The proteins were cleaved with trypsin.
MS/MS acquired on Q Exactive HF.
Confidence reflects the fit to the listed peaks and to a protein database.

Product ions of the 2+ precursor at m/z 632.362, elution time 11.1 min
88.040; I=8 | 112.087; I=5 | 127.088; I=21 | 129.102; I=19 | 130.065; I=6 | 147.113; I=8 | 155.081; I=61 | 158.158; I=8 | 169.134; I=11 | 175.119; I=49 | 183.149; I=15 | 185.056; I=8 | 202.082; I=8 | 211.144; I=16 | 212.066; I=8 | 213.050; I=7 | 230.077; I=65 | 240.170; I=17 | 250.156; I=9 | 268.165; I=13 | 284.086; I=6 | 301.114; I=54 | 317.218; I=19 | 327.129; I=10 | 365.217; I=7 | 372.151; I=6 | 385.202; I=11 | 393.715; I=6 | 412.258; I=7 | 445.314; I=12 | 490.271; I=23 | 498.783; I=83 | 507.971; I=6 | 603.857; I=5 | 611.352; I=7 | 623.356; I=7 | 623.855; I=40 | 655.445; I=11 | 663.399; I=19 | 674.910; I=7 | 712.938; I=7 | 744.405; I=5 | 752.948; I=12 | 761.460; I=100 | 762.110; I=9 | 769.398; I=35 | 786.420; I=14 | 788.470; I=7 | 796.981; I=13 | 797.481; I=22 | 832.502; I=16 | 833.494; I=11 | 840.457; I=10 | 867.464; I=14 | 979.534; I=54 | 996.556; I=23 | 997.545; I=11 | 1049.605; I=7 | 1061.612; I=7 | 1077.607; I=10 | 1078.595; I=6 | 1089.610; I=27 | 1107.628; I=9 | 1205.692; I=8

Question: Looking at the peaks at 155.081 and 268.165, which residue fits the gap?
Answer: Gap 113.084: leucine or isoleucine (L/I), residue mass 113.084.

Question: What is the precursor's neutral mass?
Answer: Using (m/z − 1.00728) × 2, the mass is 1262.709 Da.

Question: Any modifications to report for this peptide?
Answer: No reportable modification.

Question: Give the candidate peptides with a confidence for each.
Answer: GPIPLPTRQER, probability 99%

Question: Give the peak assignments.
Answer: 175.119 [y1], 786.420 [y6], 393.715 [y6++], 996.556 [y8], 498.783 [y8++], 603.857 [y10++], 155.081 [b2], 268.165 [b3], 365.217 [b4], 832.502 [b8], 1089.610 [b10], 769.398 [y6-NH3], 385.202 [y6-NH3++], 979.534 [y8-NH3], 490.271 [y8-NH3++], 250.156 [b3-H2O], 127.088 [a2], 240.170 [a3], 1061.612 [a10], 623.356 [precursor-H2O++], 623.855 [precursor-NH3++], 183.149 [int PI-CO], 211.144 [int PI], 112.087 [immonium R-NH3]

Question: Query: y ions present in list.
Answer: y1, y6, y8 and y10.

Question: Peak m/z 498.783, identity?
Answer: m/z 498.783 is identified as y8++, representing the last 8 residues (PLPTRQER), charge 2+.

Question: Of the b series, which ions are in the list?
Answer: b2, b3, b4, b8 and b10.

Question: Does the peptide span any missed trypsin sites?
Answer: missed=1; after R8.